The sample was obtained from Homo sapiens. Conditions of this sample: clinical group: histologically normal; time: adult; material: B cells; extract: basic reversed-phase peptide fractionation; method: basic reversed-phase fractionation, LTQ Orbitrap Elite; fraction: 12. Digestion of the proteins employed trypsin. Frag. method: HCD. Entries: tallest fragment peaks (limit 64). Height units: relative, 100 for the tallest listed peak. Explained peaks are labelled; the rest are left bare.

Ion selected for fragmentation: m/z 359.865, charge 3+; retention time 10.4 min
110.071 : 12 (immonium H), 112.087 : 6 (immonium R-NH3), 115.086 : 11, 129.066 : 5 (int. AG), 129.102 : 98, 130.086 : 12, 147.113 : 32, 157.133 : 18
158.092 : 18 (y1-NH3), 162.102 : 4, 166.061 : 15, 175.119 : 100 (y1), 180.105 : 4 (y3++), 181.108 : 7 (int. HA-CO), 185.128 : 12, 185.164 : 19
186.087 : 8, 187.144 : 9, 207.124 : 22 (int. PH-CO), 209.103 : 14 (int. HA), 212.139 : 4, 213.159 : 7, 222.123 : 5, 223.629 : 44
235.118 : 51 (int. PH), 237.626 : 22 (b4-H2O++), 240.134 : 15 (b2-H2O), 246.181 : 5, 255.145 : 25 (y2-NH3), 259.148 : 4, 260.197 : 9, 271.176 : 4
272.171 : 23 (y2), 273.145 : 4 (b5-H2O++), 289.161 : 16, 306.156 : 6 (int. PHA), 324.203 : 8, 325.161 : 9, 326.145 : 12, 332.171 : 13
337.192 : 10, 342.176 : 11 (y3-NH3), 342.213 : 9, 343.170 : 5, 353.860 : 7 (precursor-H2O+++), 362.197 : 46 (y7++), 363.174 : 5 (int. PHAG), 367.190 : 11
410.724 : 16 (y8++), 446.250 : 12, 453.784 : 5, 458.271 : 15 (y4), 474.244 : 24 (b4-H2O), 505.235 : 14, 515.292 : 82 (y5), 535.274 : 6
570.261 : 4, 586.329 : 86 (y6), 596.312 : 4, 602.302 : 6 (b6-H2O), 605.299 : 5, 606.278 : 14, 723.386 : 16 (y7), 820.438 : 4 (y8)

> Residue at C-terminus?
Arginine, i.e. R.

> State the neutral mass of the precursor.
In daltons, 1076.573, from (m/z − 1.00728) × 3.

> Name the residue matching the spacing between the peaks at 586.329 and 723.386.
Gap: 137.057 | Match: histidine (H) | Residue mass: 137.059

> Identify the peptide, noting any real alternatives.
EKPHAGVSPR (almost certain)

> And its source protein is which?
Lysine-specific demethylase 9 (RSBN1, Q5VWQ0), residues 74 to 83.

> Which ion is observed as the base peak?
m/z 175.119 is identified as y1, representing the last residue (R), charge 1+.

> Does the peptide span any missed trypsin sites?
No site was missed.

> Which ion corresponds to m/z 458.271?
What appears at m/z 458.271 is y4, namely the last 4 residues (VSPR), charge 1+.